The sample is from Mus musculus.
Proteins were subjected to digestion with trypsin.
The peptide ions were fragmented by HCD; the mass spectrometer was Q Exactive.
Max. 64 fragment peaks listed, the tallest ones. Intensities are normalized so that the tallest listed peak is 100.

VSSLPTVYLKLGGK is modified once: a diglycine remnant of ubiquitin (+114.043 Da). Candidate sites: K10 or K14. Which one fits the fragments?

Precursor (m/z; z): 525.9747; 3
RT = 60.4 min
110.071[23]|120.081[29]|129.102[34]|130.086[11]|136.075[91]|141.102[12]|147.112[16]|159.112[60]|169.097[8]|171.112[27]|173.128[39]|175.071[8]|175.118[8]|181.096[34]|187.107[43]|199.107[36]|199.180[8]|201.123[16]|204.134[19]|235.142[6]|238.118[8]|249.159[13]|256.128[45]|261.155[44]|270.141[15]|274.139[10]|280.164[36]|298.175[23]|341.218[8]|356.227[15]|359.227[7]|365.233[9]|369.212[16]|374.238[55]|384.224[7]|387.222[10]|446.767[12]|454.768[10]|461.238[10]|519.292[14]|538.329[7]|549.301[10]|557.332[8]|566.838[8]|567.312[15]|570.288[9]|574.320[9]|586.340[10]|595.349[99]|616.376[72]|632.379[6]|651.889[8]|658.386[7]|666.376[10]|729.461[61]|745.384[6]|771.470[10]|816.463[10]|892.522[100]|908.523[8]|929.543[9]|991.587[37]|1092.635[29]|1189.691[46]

The location is K10: VSSLPTVYLK[GG]LGGK. Modification at K10 explains y1 at 147.112, y2 at 204.134 and y4 at 374.238; modification at K14 does not.

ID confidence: 99%
Fragment matches: 147.112 y1 | 204.134 y2 | 261.155 y3 | 374.238 y4 | 616.376 y5 | 729.461 y6 | 365.233 y6(2+) | 892.522 y7 | 446.767 y7(2+) | 991.587 y8 | 1092.635 y9 | 1189.691 y10 | 595.349 y10(2+) | 651.889 y11(2+) | 187.107 b2 | 274.139 b3 | 387.222 b4 | 658.386 b11(2+) | 129.102 y1-H2O | 130.086 y1-NH3 | 356.227 y4-H2O | 586.340 y10-H2O(2+) | 169.097 b2-H2O | 256.128 b3-H2O | 369.212 b4-H2O | 567.312 b6-H2O | 666.376 b7-H2O | 159.112 a2 | 359.227 a4 | 171.112 int. LG | 173.128 int. SL-CO | 175.071 int. SS | 181.096 int. PT-H2O | 199.107 int. PT | 201.123 int. SL | 280.164 int. SLP-H2O | 298.175 int. SLP | 461.238 int. PTVY | 519.292 int. YLK[GG] | 574.320 int. PTVYL | 632.379 int. YLK[GG]L | 816.463 int. PTVYLK[GG] | 136.075 imm. Y